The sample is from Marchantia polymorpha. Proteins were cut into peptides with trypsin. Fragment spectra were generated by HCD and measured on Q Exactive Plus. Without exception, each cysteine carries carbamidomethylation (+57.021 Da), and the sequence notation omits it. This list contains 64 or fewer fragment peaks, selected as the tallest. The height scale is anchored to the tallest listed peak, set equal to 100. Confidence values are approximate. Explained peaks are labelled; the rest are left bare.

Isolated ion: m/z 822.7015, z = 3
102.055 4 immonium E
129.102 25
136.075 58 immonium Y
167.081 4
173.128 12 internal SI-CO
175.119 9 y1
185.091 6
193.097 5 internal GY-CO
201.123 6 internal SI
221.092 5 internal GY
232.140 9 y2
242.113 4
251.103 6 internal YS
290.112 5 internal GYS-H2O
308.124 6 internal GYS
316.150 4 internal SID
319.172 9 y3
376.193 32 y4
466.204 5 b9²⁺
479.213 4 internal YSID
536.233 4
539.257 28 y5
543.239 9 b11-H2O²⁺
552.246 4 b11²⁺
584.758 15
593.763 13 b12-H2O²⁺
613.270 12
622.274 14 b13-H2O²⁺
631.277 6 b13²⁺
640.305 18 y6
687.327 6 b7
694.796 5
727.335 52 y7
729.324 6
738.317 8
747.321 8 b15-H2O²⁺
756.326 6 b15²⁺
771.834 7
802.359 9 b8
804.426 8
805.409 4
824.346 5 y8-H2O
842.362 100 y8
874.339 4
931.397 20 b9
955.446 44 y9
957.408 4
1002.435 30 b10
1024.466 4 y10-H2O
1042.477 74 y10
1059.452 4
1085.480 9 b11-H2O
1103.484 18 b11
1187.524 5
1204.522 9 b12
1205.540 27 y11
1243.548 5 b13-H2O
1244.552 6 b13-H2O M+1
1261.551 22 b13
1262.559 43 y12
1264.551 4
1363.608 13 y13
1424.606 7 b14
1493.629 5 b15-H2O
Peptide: KPASSTDDEATTGYSIDSTYGSGR, near certain
Chemical formula: C101H156N28O44; Calculated monoisotopic mass: 2465.0830 Da; Matched intensity: 86%; Cleavages seen: 17 of 23; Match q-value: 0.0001; Residues the ladder does not order: K1-D7